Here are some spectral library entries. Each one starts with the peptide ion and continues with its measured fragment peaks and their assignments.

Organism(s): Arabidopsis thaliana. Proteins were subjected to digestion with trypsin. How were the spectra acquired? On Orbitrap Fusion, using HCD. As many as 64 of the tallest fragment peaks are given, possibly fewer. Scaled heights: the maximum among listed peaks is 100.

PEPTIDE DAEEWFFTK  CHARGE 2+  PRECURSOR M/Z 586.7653
84.044	6	imm. E-18
84.081	4	imm. K-17
86.096	7	?
88.039	3	a1
99.055	3	?
102.055	15	imm. E
104.053	7	?
120.081	10	imm. F
129.102	11	y1-18
130.065	3	?
130.086	7	y1-17
141.066	11	?
147.113	18	y1
159.076	100	a2
159.092	28	imm. W
169.061	3	b2-18
173.092	5	int(AE-28)
187.071	57	b2
187.086	4	?
201.069	3	?
201.087	7	int(AE)
201.123	3	?
219.080	3	?
230.150	6	y2-18
231.097	4	int(EE-28)
241.082	9	int(EE-18)
247.075	8	?
248.161	32	y2
249.123	3	int(FT)
259.093	11	int(EE)
260.197	3	?
295.144	3	int(FF)
298.111	4	?
306.161	6	int(WF-28)
316.117	17	b3
334.155	6	int(WF)
355.177	4	?
356.680	4	?
377.219	3	y3-18
395.229	37	y3
399.164	2	?
427.160	10	int(EEW-18)
445.171	11	int(EEW)
463.198	5	int(EWF)
542.298	26	y4
565.255	3	?
574.229	3	?
593.245	4	?
614.366	11	?
706.402	5	?
711.354	3	y5-17
712.331	3	?
728.376	17	y5
729.379	40	?
814.452	3	?
839.405	3	y6-18
840.411	11	?
857.419	11	y6
858.422	40	?
951.447	3	?
969.452	11	?
986.460	5	y7
987.463	36	?
1068.489	3	?
Confidence: 99%

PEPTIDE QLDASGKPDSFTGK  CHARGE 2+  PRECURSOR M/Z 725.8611
101.071	4	a1
120.081	3	imm. F
129.065	3	?
129.102	26	y1-18
130.086	5	y1-17
141.066	3	?
147.113	10	y1
181.629	4	?
186.123	16	y2-18
196.144	15	?
197.128	30	?
204.134	29	y2
214.155	43	a2
224.139	10	b2-18
225.123	15	b2-17
242.150	15	b2
273.156	7	int(SGK)
300.119	3	int(PDS)
305.182	26	y3
339.166	16	b3-18
340.150	28	b3-17
357.177	10	b3
383.193	8	?
410.204	9	b4-18
411.187	13	b4-17
428.214	5	b4
447.189	3	int(PDSF)
452.249	6	y4
479.222	3	?
480.209	5	?
497.234	5	b5-18
498.220	8	b5-17
512.258	7	y10^2
530.227	4	?
539.283	25	y5
547.778	11	y11^2
548.239	4	?
554.255	3	b6-18
605.289	16	y12^2
652.818	3	?
654.304	3	y6
661.833	10	y13^2
682.351	12	b7-18
698.845	3	?
707.852	9	?
708.343	9	?
715.340	3	?
716.856	85	precursor-18^2
717.350	93	precursor-17^2
719.340	3	?
733.351	12	y7-18
751.361	100	y7
820.385	4	?
879.454	7	y8
894.431	4	b9-18
895.414	6	b9-17
912.441	3	b9
936.476	30	y9
1005.501	5	y10-18
1023.507	33	y10
1094.544	23	y11
1191.563	5	y12-18
1209.571	42	y12
1322.640	3	?
Confidence: 99%

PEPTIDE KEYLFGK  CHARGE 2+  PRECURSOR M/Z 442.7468
84.081	100	imm. K-17
84.087	2	?
85.065	1	?
86.096	12	imm. L/I
101.107	4	a1
110.071	3	?
120.081	14	imm. F
129.102	45	y1-18
130.086	12	y1-17
136.076	9	imm. Y
141.102	2	?
147.113	13	y1
169.098	2	?
175.119	3	?
181.627	4	?
185.092	5	?
186.124	7	y2-18
187.108	3	y2-17
195.114	1	?
204.134	24	y2
213.088	6	?
213.124	4	?
218.874	1	?
222.123	1	?
223.109	3	?
231.149	1	?
233.164	2	?
240.135	8	b2-18
241.118	7	b2-17
244.166	2	?
249.160	6	int(YL-28)
255.146	3	?
258.145	4	b2
265.119	4	int(EY-28)
272.732	1	?
277.155	6	int(YL)
293.114	12	int(EY)
333.189	2	?
343.210	6	?
351.203	30	y3
360.193	1	?
361.187	1	?
388.188	4	int(EYL-18)
404.183	7	b3-17
406.200	7	int(EYL)
421.210	2	b3
425.231	1	?
434.235	10	precursor-17^2
458.239	5	?
464.287	9	y4
475.224	1	?
481.237	1	?
489.271	2	?
517.267	2	b4-17
534.289	3	b4
573.267	3	?
627.351	16	y5
672.328	4	?
721.359	2	b6-17
738.385	3	b6
756.394	16	y6
787.355	6	?
788.398	2	?
799.148	1	?
Confidence: 99%

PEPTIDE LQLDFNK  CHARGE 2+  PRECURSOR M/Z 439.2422
84.044	3	imm. Q-17
84.080	8	imm. K-17
86.096	100	imm. L/I
86.102	2	?
86.105	2	?
87.055	1	imm. N
101.071	2	imm. Q
120.080	25	imm. F
129.066	1	?
129.102	23	y1-18
130.086	4	y1-17
131.118	36	?
136.075	2	?
147.112	8	y1
191.118	1	?
196.144	1	?
197.128	7	?
201.123	2	int(LD-28)
208.097	8	?
209.097	3	?
214.155	4	a2
217.097	1	?
225.123	14	b2-17
226.120	10	?
229.118	6	int(LD)
235.107	5	int(DF-28)
242.150	17	b2
244.129	7	y2-17
261.156	18	y2
262.119	5	int(FN)
263.102	3	int(DF)
263.125	1	?
274.187	1	?
339.166	2	?
340.152	3	?
357.176	2	int(QLD)
373.187	2	?
373.696	2	y6-18^2
374.196	9	?
374.689	1	?
376.186	2	int(LDF)
377.145	2	int(DFN)
378.137	2	?
391.200	3	y3-17
408.224	14	y3
459.232	1	?
460.226	1	?
487.233	1	?
488.217	2	?
490.230	1	int(LDFN)
491.225	1	?
506.228	1	y4-17
507.227	1	?
523.251	9	y4
524.254	12	?
601.280	2	?
619.310	2	y5-17
636.334	11	y5
637.337	26	?
730.351	1	?
731.343	2	?
747.375	6	?
748.369	17	?
765.396	6	?
Confidence: 99%

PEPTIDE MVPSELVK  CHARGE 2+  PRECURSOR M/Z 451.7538
84.044	2	imm. E-18
84.081	3	imm. K-17
86.096	4	imm. L/I
104.053	22	imm. M
110.096	1	?
129.102	8	y1-18
130.086	4	y1-17
132.047	1	?
136.075	1	?
147.113	8	y1
155.118	2	?
157.097	3	int(PS-28)
158.100	45	?
167.081	3	int(PS-18)
175.119	2	?
181.061	1	?
181.626	3	?
185.092	6	int(PS)
203.121	100	a2
217.082	2	int(SE)
228.171	1	y2-18
231.116	11	b2
243.133	3	int(EL)
246.181	6	y2
296.124	9	int(PSE-18)
314.134	23	int(PSE)
330.166	8	int(SEL)
336.699	35	y6^2
340.148	1	?
359.265	5	y3
399.223	10	?
409.207	2	?
413.202	2	int(VPSE)
427.218	40	int(PSEL)
427.286	1	?
429.233	1	int(SELV)
470.296	2	y4-18
488.306	5	y4
498.291	8	?
508.275	3	?
526.285	12	int(PSELV)
544.300	1	?
557.325	1	y5-18
575.237	1	?
575.338	18	y5
585.324	2	?
654.376	2	y6-18
672.389	59	y6
771.457	2	y7
Confidence: 99%

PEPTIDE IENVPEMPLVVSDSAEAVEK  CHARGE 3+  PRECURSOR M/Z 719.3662
120.080	6	?
133.086	8	?
147.112	6	y1
175.118	8	?
183.149	14	int(PL-28)
186.123	11	?
201.123	27	int(VE-28)
211.143	20	int(PL)
215.139	12	a2
227.102	27	int(PE)
229.118	22	int(VE)
235.107	6	?
243.133	22	b2
258.144	9	y2-18
276.155	13	y2
310.212	16	int(PLV)
315.166	6	?
322.186	6	?
342.184	6	int(MPL)
344.145	28	?
357.176	45	b3
358.143	26	int(PEM)
359.153	7	int(SAEA)
375.224	11	y3
409.280	7	int(PLVV)
423.234	8	?
428.250	19	y4-18
446.261	16	y4
455.720	9	?
456.244	25	b4
490.178	6	?
540.286	6	?
561.216	10	?
568.280	20	int(PEMPL)
575.305	13	y5
633.371	100	?
639.354	6	?
646.340	11	y6
660.284	14	?
667.346	16	int(PEMPLV)
672.353	6	y13^2
682.339	12	b6
714.315	6	?
733.372	29	y7
746.455	21	?
759.353	6	?
766.417	8	?
796.353	7	b7-17
813.380	45	b7
848.399	30	y8
860.498	29	?
910.434	7	b8
917.417	6	y9-18
935.430	89	y9
947.529	53	?
1023.517	25	b9
1034.498	64	y10
1094.596	28	a10
1122.583	10	b10
1133.568	24	y11
1209.623	56	?
1246.651	6	y12
1338.669	8	?
1343.699	18	y13
Confidence: 99%